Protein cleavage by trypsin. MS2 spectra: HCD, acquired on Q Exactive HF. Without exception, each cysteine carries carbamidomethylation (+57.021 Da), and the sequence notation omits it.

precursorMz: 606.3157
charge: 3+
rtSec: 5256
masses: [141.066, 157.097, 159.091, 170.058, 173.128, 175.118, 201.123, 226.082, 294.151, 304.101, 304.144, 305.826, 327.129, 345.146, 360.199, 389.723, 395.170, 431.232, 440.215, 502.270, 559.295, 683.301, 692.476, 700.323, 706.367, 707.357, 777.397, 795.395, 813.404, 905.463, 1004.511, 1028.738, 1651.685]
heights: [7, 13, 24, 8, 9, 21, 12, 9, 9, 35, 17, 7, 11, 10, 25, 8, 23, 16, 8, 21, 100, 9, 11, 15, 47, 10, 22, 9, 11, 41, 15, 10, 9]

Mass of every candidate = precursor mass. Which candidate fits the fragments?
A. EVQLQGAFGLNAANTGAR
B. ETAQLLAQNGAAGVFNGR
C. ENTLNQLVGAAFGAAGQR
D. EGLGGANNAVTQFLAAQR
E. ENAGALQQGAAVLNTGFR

The answer is C, ENTLNQLVGAAFGAAGQR.

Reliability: secure
Explained peaks:
int VG	157.097
y1+	175.118
b2-H2O+	226.082
b3-H2O+	327.129
b3+	345.146
y3+	360.199
y4+	431.232
b4-H2O+	440.215
y5+	502.270
y6+	559.295
b6-NH3+	683.301
b6+	700.323
y7+	706.367
y8+	777.397
b7-H2O+	795.395
b7+	813.404
y10+	905.463
y11+	1004.511